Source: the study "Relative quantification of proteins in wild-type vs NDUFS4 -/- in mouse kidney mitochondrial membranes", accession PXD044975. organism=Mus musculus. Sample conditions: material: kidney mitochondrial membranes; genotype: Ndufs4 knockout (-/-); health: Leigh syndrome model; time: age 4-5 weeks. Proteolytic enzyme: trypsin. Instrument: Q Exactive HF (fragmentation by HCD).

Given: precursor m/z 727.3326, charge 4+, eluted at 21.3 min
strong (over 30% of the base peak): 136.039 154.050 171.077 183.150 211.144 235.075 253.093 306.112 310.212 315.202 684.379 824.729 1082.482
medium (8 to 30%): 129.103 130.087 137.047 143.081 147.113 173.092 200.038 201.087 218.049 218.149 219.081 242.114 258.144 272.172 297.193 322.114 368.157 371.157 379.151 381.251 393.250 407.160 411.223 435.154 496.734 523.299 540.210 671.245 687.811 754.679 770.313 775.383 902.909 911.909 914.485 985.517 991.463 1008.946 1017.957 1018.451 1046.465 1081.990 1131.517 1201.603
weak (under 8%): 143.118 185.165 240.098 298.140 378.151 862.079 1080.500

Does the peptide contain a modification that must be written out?
Yes (oxidation on M2).

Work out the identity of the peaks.
147.11 is y1, 218.15 is y2, 315.20 is y3, 523.30 is y5, 775.38 is y7, 991.46 is y9, 911.91 is y17++, 1017.96 is y19++, 1046.47 is y20++, 1081.99 is y21++, 1131.52 is y22++, 754.68 is y22+++, 824.73 is y24+++, 235.08 is b2, 306.11 is b3, 435.15 is b4, 129.10 is y1-H2O, 130.09 is y1-NH3, 297.19 is y3-H2O, 902.91 is y17-H2O++, 1008.95 is y19-H2O++, 171.08 is b2-CH4SO, 242.11 is b3-CH4SO, 371.16 is b4-CH4SO, 407.16 is a4, 298.14 is int. AEP, 310.21 is int. PLV, 381.25 is int. PLVA, 411.22 is int. AEPL, 1018.45 is y19++ iso1, 1082.48 is y21++ iso1

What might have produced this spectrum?
  SM[Oxidation]AEPLVAGPDEKGETSAESEHDAHPAK	high, 99%

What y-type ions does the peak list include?
y1, y2, y3, y5, y7, y9, y17, y19, y20, y21, y22 and y24.